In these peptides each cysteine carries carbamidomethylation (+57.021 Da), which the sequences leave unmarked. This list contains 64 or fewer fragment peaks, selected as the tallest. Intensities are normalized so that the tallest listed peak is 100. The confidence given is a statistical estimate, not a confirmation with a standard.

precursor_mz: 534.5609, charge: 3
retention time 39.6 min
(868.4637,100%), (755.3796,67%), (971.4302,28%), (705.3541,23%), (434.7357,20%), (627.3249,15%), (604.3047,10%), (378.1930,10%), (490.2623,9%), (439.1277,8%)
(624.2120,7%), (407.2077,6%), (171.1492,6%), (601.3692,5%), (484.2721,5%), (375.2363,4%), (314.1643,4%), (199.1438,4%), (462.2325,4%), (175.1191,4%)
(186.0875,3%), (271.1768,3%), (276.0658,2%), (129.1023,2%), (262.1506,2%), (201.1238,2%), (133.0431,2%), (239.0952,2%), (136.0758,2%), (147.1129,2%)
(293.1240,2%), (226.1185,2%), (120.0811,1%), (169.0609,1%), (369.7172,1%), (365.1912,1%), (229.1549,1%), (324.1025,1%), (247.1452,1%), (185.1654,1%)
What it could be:
* GQYCDICTAANSNK 0.90
Modifications: only the fixed ones | Chemical formula: C63H100N20O25S2 | Monoisotopic mass: 1600.6610 Da | Explained intensity: 15% | Backbone bonds with an ion: 6 of 13 | Species: Homo sapiens | Measured neutral mass: 1600.661 Da | Order not shown by the fragments: G1-Q2, Y3-D5, I6-C7, N11-N13
Annotation: 129.10 = y1-H2O | 133.04 = immonium C(cam) | 136.08 = immonium Y | 147.11 = y1 | 169.06 = b2-NH3 | 186.09 = b2 | 462.23 = y4 | 604.30 = y6 | 624.21 = b5 | 705.35 = y7

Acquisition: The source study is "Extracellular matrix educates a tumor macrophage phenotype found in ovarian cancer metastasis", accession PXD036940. Species of origin: Homo sapiens. Digestion protease: trypsin. The instrument was Q Exactive.